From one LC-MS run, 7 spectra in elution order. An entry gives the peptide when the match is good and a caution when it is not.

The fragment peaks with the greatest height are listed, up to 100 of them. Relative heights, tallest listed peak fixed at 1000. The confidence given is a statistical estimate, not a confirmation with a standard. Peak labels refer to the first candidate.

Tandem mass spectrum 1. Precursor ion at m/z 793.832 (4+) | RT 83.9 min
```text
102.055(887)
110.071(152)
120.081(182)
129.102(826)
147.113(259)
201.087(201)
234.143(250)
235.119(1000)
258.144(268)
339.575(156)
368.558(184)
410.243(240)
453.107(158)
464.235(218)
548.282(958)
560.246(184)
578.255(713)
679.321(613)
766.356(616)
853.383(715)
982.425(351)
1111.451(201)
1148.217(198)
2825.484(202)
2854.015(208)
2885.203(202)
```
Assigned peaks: 147.113 -> y1, 234.143 -> y2, 464.235 -> y4, 679.321 -> y6, 766.356 -> y7, 853.383 -> y8, 982.425 -> y9, 258.144 -> b3, 129.102 -> y1-H2O, 102.055 -> Imm-E, 110.071 -> Imm-H
Candidate: GSLT(ph)PHPAAC(cam)DKDGQTDSAAEESSSQETSK selected as M+1 - tentative, 45%; alternatively GSLTPHPAAC(cam)DKDGQTDS(ph)AAEESSSQETSK selected as M+1 - doubtful, 30%; alternatively GSLTPHPAAC(cam)DKDGQT(ph)DSAAEESSSQETSK selected as M+1 - doubtful, 15%
Too few site-determining ions to place the modification firmly.
Protein's organism: Homo sapiens

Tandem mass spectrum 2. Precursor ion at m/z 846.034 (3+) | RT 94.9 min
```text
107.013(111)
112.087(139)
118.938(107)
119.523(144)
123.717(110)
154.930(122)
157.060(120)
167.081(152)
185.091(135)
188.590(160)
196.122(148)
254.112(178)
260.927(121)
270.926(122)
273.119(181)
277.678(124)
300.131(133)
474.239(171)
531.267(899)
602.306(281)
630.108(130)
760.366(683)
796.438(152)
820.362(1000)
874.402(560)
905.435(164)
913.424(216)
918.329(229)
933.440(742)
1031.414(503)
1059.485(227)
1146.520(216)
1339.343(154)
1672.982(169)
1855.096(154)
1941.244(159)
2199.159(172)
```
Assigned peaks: 474.239 -> y6, 760.366 -> y10, 874.402 -> y11, 1059.485 -> y14, 1146.520 -> y15, 918.329 -> b8, 1031.414 -> b9, 820.362 -> b8-H3PO4, 933.440 -> b9-H3PO4, 167.081 -> internal PS-H2O, 185.091 -> internal PS, 273.119 -> internal NGT, 300.131 -> internal GGAN, 112.087 -> Imm-R-NH3
Candidate: TRAYS(ph)GSDLPSSSSGGANGTAGGGGGAR selected as M+1 - tentative, 50%; alternatively TRAYSGS(ph)DLPSSSSGGANGTAGGGGGAR selected as M+1 - doubtful, 25%; alternatively T(ph)RAYSGSDLPSSSSGGANGTAGGGGGAR selected as M+1 - doubtful, 10%
Too few site-determining ions to place the modification firmly.
Protein's organism: Homo sapiens

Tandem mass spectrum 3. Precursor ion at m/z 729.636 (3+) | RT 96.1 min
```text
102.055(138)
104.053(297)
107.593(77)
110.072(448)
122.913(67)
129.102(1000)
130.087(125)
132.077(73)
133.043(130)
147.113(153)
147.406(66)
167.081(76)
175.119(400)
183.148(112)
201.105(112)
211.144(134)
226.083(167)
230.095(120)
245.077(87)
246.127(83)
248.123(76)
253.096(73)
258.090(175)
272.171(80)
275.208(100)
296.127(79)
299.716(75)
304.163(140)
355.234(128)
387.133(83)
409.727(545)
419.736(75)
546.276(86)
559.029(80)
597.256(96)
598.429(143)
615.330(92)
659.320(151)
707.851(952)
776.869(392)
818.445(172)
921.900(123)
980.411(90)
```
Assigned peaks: 175.119 -> y1, 818.445 -> y7, 409.727 -> y7++, 546.276 -> y10++, 659.320 -> y12++, 707.851 -> y13++, 201.105 -> a2, 387.133 -> internal PC(cam)E, 102.055 -> Imm-E, 104.053 -> Imm-M, 133.043 -> Imm-C(cam)
Candidate: MPC(cam)ESS(ph)PPESADTPTSTRR selected as M+1 - leaning, 70%; alternatively MPC(cam)ES(ph)SPPESADTPTSTRR selected as M+1 - doubtful, 20%
Too few site-determining ions to place the modification firmly.
Protein's organism: Homo sapiens

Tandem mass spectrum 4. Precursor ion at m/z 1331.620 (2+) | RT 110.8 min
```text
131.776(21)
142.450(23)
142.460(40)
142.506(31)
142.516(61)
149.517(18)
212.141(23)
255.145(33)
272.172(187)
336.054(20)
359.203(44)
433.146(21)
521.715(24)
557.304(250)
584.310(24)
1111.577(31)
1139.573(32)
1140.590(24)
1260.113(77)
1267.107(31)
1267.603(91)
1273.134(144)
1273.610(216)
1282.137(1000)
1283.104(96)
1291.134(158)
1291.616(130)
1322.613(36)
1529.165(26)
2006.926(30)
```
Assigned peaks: 272.172 -> y2, 359.203 -> y3, 557.304 -> y5, 584.310 -> b6, 1139.573 -> b12, 255.145 -> y2-NH3, 2006.926 -> b23-H3PO4, 1111.577 -> a12, 1282.137 -> prec-H3PO4++, 1322.613 -> prec-NH3++
Candidate: ATASPRPSSGNIPSSPTASGGGS(ph)PTSPR selected as M+1 - doubtful, 35%; alternatively ATASPRPSSGNIPSS(ph)PTASGGGSPTSPR selected as M+1 - doubtful, 10%
Too few site-determining ions to place the modification firmly.

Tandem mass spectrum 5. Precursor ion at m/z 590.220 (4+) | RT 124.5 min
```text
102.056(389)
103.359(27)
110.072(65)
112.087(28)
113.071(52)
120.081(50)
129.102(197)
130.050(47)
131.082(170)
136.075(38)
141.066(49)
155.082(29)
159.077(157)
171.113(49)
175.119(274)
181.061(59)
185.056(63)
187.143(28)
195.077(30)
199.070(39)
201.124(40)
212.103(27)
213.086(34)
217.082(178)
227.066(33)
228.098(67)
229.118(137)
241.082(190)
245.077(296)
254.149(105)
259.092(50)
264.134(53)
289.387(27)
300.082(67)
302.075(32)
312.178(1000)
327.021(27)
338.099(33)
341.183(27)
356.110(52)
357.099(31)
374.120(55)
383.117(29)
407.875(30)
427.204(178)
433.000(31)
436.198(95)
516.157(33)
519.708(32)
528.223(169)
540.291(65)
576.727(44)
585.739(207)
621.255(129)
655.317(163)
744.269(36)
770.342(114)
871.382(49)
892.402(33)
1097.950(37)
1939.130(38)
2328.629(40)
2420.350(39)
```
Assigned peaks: 175.119 -> y1, 312.178 -> y2, 427.204 -> y3, 540.291 -> y4, 655.317 -> y5, 770.342 -> y6, 871.382 -> y7, 436.198 -> y7++, 159.077 -> b2, 528.223 -> y9-H3PO4++, 585.739 -> y10-H3PO4++, 621.255 -> y11-H3PO4++, 141.066 -> b2-H2O, 254.149 -> b3-H2O, 131.082 -> a2, 199.070 -> internal DT-H2O, 201.124 -> internal LD-CO, 217.082 -> internal DT, 227.066 -> internal DE-H2O, 229.118 -> internal LD, 241.082 -> internal EE-H2O, 245.077 -> internal DE, 259.092 -> internal EE, 356.110 -> internal DEE-H2O, 374.120 -> internal DEE, 102.056 -> Imm-E, 110.072 -> Imm-H, 112.087 -> Imm-R-NH3
Candidate: GTLDEEDEEADS(ph)DTDDIDHR selected as M+1 - confident, 99%
Chemical formula: C88H134N25O49P; Calculated mass: 2355.8500 Da; Protein's organism: Homo sapiens

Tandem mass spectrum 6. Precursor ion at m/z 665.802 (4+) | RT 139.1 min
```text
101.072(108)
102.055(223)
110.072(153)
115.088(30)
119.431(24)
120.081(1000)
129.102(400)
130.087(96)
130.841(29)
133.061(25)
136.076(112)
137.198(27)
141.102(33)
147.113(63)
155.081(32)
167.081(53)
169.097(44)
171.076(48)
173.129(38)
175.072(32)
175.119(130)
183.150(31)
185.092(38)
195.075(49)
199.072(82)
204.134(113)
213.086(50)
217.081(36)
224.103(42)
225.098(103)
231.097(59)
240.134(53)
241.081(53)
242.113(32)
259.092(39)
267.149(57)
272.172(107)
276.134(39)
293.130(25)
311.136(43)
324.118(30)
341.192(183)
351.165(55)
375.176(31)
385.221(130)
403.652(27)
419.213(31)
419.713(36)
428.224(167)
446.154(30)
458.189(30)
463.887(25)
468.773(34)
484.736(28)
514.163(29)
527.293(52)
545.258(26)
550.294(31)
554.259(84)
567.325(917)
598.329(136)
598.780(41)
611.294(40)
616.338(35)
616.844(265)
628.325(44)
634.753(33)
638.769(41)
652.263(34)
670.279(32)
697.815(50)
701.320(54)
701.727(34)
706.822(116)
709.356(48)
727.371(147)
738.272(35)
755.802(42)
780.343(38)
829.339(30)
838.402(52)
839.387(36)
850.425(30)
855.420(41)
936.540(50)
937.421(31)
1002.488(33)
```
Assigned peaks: 147.113 -> y1, 204.134 -> y2, 341.192 -> y3, 428.224 -> y4, 527.293 -> y5, 598.329 -> y6, 727.371 -> y7, 855.420 -> y8, 1002.488 -> y9, 755.802 -> b14++, 829.339 -> b15++, 129.102 -> y1-H2O, 130.087 -> y1-NH3, 709.356 -> y7-H2O, 838.402 -> y8-NH3, 419.213 -> y8-H2O++, 419.713 -> y8-NH3++, 120.081 -> b2-NH3++, 554.259 -> b5-H2O, 611.294 -> b6-H2O, 598.780 -> b12-H3PO4++, 638.769 -> b12-H2O++, 706.822 -> b14-H3PO4++, 780.343 -> b15-H3PO4++, 224.103 -> internal PGS-H2O, 242.113 -> internal PGS, 458.189 -> internal PGSSE, 101.072 -> Imm-Q, 102.055 -> Imm-E, 110.072 -> Imm-H
Candidate: RVNSN(deam)GKES(ph)PGSSEFFQEAVSHGK selected as M+1 - leaning, 80%; alternatively RVN(deam)SNGKES(ph)PGSSEFFQEAVSHGK selected as M+1 - doubtful, 10%
Protein's organism: Homo sapiens

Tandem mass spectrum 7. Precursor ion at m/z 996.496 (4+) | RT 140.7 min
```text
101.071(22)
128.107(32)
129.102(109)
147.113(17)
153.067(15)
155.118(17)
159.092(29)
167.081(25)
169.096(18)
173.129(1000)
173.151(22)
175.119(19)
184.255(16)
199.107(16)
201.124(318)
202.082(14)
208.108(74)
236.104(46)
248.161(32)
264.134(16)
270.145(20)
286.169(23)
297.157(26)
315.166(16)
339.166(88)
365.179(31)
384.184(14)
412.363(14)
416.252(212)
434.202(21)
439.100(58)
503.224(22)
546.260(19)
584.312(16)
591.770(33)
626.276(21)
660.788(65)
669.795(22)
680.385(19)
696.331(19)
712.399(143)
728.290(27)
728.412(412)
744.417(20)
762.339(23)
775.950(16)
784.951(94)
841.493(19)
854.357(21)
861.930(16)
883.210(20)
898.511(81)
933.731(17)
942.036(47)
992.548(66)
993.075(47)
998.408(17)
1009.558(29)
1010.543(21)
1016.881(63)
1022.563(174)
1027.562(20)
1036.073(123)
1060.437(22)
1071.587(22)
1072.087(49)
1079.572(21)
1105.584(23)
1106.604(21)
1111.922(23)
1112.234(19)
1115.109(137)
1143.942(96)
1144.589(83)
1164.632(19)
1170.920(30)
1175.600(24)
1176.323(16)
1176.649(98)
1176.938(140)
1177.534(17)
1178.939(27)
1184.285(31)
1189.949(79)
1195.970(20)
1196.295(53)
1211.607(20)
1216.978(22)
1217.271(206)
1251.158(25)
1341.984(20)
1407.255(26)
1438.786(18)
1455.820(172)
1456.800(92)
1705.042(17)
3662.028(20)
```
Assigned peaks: 147.113 -> y1, 248.161 -> y2, 416.252 -> y4, 712.399 -> y8, 1455.820 -> y14, 728.412 -> y14++, 784.951 -> y15++, 841.493 -> y16++, 898.511 -> y17++, 942.036 -> y18++, 992.548 -> y19++, 1036.073 -> y20++, 1071.587 -> y21++, 1115.109 -> y22++, 1164.632 -> y23++, 1022.563 -> y31+++, 1111.922 -> y33+++, 201.124 -> b2, 129.102 -> y1-H2O, 1438.786 -> y14-NH3, 775.950 -> y15-H2O++, 1027.562 -> y20-NH3++, 1106.604 -> y22-NH3++, 270.145 -> b3-H2O, 173.129 -> a2, 169.096 -> internal PA, 199.107 -> internal PT, 202.082 -> internal SN, 297.157 -> internal PAGA, 315.166 -> internal SNI, 101.071 -> Imm-Q, 1072.087 -> y21++ M+1
Candidate: TVSS(ph)PPTS(ph)PRPGSAATVSASTSNIIPPRHQKPAGAPATK selected as M+1 - doubtful, 25%; alternatively TVS(ph)S(ph)PPTSPRPGSAATVSASTSNIIPPRHQKPAGAPATK selected as M+1 - doubtful, 10%; alternatively TVS(ph)SPPTS(ph)PRPGSAATVSASTSNIIPPRHQKPAGAPATK selected as M+1 - doubtful, 10%; alternatively TVSS(ph)PPTSPRPGS(ph)AATVSASTSNIIPPRHQKPAGAPATK selected as M+1 - doubtful, 10%
Too few site-determining ions to place the modification firmly.

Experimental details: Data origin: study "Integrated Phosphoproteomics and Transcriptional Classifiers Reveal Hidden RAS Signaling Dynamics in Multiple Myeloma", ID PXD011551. The sample was taken from Homo sapiens. Cells lysed in guanidine HCl, trypsin digested, desalted on C18, phosphopeptides enriched by Fe3+-IMAC; nanoLC 3.5 h gradient on C18, Q Exactive Plus, data-dependent HCD, label-free. Sample conditions: health: multiple myeloma; strain: MM.1S; extract: phosphopeptide enrichment (Fe3+-IMAC). The digest was prepared with trypsin. Fragmentation: HCD; instrument: Q Exactive Plus.